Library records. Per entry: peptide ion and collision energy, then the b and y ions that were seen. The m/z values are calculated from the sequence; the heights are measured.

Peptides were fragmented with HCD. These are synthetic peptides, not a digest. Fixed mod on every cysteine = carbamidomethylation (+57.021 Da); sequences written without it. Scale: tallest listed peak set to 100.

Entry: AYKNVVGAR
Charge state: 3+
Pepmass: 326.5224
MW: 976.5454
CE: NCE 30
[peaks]
{175.119, 32.0} <y1>
{235.108, 2.0} <b2>
{246.156, 4.0} <y2>
{303.178, 100.0} <y3>
{363.203, 4.0} <b3>
{372.230, 2.0} <y7 2+>
{402.246, 20.0} <y4>
{477.246, 17.0} <b4>
{501.314, 5.0} <y5>
{576.314, 15.0} <b5>
{615.357, 13.0} <y6>

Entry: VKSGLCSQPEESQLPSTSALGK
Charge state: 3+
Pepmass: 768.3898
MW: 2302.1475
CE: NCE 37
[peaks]
{147.113, 6.0} <y1>
{204.134, 20.0} <y2>
{228.171, 7.0} <b2>
{315.203, 2.0} <b3>
{317.218, 16.0} <y3>
{380.714, 14.0} <y8 2+>
{388.255, 11.0} <y4>
{430.718, 2.0} <b8 2+>
{475.287, 14.0} <y5>
{485.308, 4.0} <b5>
{543.766, 2.0} <b10 2+>
{576.335, 14.0} <y6>
{645.339, 7.0} <b6>
{663.367, 20.0} <y7>
{732.371, 4.0} <b7>
{760.420, 100.0} <y8>
{772.375, 1.0} <b14 2+>
{860.429, 30.0} <b8>
{873.504, 14.0} <y9>
{957.482, 1.0} <b9>
{1001.563, 2.0} <y10>
{1086.525, 4.0} <b10>
{1088.595, 4.0} <y11>
{1215.567, 3.0} <b11>
{1217.637, 3.0} <y12>
{1302.599, 2.0} <b12>
{1430.658, 2.0} <b13>

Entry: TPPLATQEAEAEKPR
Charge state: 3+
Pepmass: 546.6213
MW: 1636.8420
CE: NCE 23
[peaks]
{199.108, 17.0} <b2>
{300.677, 1.0} <y5 2+>
{579.791, 3.0} <y10 2+>
{600.346, 1.0} <y5>
{615.310, 6.0} <y11 2+>
{671.852, 4.0} <y12 2+>
{720.378, 100.0} <y13 2+>
{729.389, 2.0} <y6>
{768.904, 1.0} <y14 2+>

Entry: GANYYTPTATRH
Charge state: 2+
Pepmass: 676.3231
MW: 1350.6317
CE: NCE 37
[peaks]
{129.066, 15.0} <b2>
{156.077, 10.0} <y1>
{243.109, 41.0} <b3>
{312.178, 3.0} <y2>
{341.685, 7.0} <y6 2+>
{406.172, 10.0} <b4>
{413.226, 4.0} <y3>
{484.263, 3.0} <y4>
{569.235, 4.0} <b5>
{585.310, 7.0} <y5>
{682.363, 100.0} <y6>
{783.411, 60.0} <y7>
{946.474, 50.0} <y8>
{1109.537, 12.0} <y9>

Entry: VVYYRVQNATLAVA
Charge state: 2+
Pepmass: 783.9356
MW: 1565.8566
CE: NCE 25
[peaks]
{189.123, 28.0} <y2>
{199.144, 20.0} <b2>
{260.160, 6.0} <y3>
{362.207, 2.0} <b3>
{373.245, 4.0} <y4>
{511.775, 6.0} <b8 2+>
{547.293, 22.0} <b9 2+>
{597.817, 74.0} <b10 2+>
{654.359, 54.0} <b11 2+>
{681.372, 34.0} <b5>
{689.878, 100.0} <b12 2+>
{739.412, 12.0} <b13 2+>
{780.440, 8.0} <b6>
{908.499, 18.0} <b7>
{1022.542, 8.0} <b8>
{1093.579, 20.0} <b9>
{1194.627, 36.0} <b10>
{1307.711, 26.0} <b11>
{1368.727, 4.0} <y12>
{1378.748, 52.0} <b12>

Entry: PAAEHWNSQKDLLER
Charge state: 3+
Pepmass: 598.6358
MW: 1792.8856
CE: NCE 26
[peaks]
{169.097, 26.3} <b2>
{175.119, 15.8} <y1>
{240.134, 15.8} <b3>
{369.177, 10.5} <b4>
{403.683, 10.5} <b7 2+>
{506.236, 15.8} <b5>
{511.228, 5.3} <b9 2+>
{530.330, 15.8} <y4>
{551.796, 10.5} <y9 2+>
{575.275, 5.3} <b10 2+>
{632.789, 10.5} <b11 2+>
{644.836, 21.1} <y10 2+>
{645.357, 42.1} <y5>
{713.365, 42.1} <y11 2+>
{773.452, 15.8} <y6>
{777.887, 21.1} <y12 2+>
{810.394, 5.3} <b14 2+>
{813.405, 100.0} <y13 2+>
{848.924, 73.7} <y14 2+>
{988.542, 5.3} <y8>
{1021.449, 5.3} <b9>

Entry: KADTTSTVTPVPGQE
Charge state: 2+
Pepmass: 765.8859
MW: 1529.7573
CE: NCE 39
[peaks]
{148.060, 9.0} <y1>
{200.139, 2.0} <b2>
{276.119, 18.0} <y2>
{315.166, 8.0} <b3>
{333.140, 17.0} <y3>
{416.214, 4.0} <b4>
{430.193, 100.0} <y4>
{517.262, 6.0} <b5>
{604.294, 4.0} <b6>
{705.341, 9.0} <b7>
{804.410, 8.0} <b8>
{905.457, 8.0} <b9>
{1002.510, 2.0} <b10>
{1101.579, 3.0} <b11>

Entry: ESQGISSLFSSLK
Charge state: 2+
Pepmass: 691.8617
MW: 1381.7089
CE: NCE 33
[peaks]
{147.113, 4.0} <y1>
{260.197, 4.0} <y2>
{345.140, 3.0} <b3>
{347.229, 8.0} <y3>
{402.162, 9.0} <b4>
{434.261, 17.0} <y4>
{515.246, 2.0} <b5>
{581.329, 17.0} <y5>
{583.824, 1.0} <y11 2+>
{694.413, 10.0} <y6>
{781.445, 22.0} <y7>
{868.477, 100.0} <y8>
{981.562, 12.0} <y9>
{1038.583, 44.0} <y10>
{1166.642, 3.0} <y11>

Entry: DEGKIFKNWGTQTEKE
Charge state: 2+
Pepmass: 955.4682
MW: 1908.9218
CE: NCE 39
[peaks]
{148.060, 9.0} <y1>
{245.077, 60.0} <b2>
{276.155, 100.0} <y2>
{302.098, 21.0} <b3>
{405.198, 13.0} <y3>
{430.193, 47.0} <b4>
{506.246, 23.0} <y4>
{543.277, 91.0} <b5>
{588.296, 5.0} <b10 2+>
{634.304, 13.0} <y5>
{690.346, 22.0} <b6>
{735.352, 10.0} <y6>
{792.373, 19.0} <y7>
{818.441, 5.0} <b7>
{978.453, 19.0} <y8>
{1092.496, 12.0} <y9>
{1220.591, 11.0} <y10>

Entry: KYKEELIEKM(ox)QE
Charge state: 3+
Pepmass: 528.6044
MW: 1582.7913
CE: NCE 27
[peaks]
{148.060, 30.8} <y1>
{276.119, 3.8} <y2>
{292.166, 7.7} <b2>
{339.676, 5.8} <b5 2+>
{396.219, 55.8} <b6 2+>
{397.192, 28.9} <y6 2+>
{420.261, 3.8} <b3>
{423.154, 11.5} <y3>
{452.761, 42.3} <b7 2+>
{549.303, 3.8} <b4>
{551.249, 32.7} <y4>
{581.329, 7.7} <b9 2+>
{646.824, 9.6} <y10 2+>
{654.847, 11.5} <b10 2+>
{678.346, 17.3} <b5>
{680.292, 100.0} <y5>
{718.876, 28.9} <b11 2+>
{728.355, 36.5} <y11 2+>
{791.430, 50.0} <b6>
{793.376, 40.4} <y6>
{904.514, 3.8} <b7>
{906.460, 3.8} <y7>
{1033.556, 3.8} <b8>
{1161.651, 1.9} <b9>

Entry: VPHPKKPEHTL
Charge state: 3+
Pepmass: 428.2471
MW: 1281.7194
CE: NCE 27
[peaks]
{132.102, 8.0} <y1>
{197.128, 19.0} <b2>
{233.150, 14.0} <y2>
{298.656, 13.0} <y5 2+>
{334.187, 16.0} <b3>
{362.703, 7.0} <y6 2+>
{370.208, 6.0} <y3>
{475.277, 90.0} <y8 2+>
{525.796, 9.0} <b9 2+>
{543.806, 67.0} <y9 2+>
{576.320, 4.0} <b10 2+>
{592.333, 100.0} <y10 2+>
{596.304, 28.0} <y5>
{724.399, 14.0} <y6>
{852.494, 6.0} <y7>
{949.547, 75.0} <y8>